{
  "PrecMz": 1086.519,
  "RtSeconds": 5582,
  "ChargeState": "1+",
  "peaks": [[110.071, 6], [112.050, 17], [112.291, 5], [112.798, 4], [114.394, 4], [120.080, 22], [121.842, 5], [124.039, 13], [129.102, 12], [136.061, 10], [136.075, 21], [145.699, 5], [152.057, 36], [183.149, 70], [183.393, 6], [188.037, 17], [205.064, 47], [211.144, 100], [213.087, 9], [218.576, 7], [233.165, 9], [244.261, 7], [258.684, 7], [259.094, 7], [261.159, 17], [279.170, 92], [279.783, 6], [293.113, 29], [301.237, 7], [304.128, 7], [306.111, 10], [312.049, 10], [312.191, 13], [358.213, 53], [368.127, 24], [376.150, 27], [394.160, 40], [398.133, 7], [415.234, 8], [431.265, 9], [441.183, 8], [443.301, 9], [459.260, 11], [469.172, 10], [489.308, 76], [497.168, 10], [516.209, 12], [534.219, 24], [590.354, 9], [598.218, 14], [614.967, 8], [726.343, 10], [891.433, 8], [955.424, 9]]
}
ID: GM[Oxidation]YETPLFL
Estimated confidence: 99%
PTMs: oxidation on M2 | Molecular formula: C51H75N9O15S | Monoisotopic mass: 1085.5103 Da | Matched intensity: 51% | Cleavages seen: 6 of 8 | Protein match: Nucleoprotein TPR (TPR, P12270) | Neutral mass: 1085.512 Da
Matched peaks:
m/z 279.170: y2
m/z 489.308: y4
m/z 590.354: y5
m/z 205.064: b2
m/z 368.127: b3
m/z 497.168: b4
m/z 598.218: b5
m/z 955.424: b8
m/z 261.159: y2-H2O
m/z 304.128: b3-CH4SO
m/z 534.219: b5-CH4SO
m/z 469.172: a4
m/z 312.191: internal TPL
m/z 358.213: internal PLF
m/z 376.150: internal YET-H2O
m/z 394.160: internal YET
m/z 459.260: internal TPLF
m/z 120.080: F immonium
m/z 136.075: Y immonium

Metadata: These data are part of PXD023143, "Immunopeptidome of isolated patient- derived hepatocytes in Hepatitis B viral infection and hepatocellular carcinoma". The sample is from Homo sapiens. Conditions of this sample: extract: HLA-I bound peptides (immunoprecipitation). A protease was not used on the sample before the peptides were measured. Fragmentation: HCD; instrument: Orbitrap Fusion Lumos.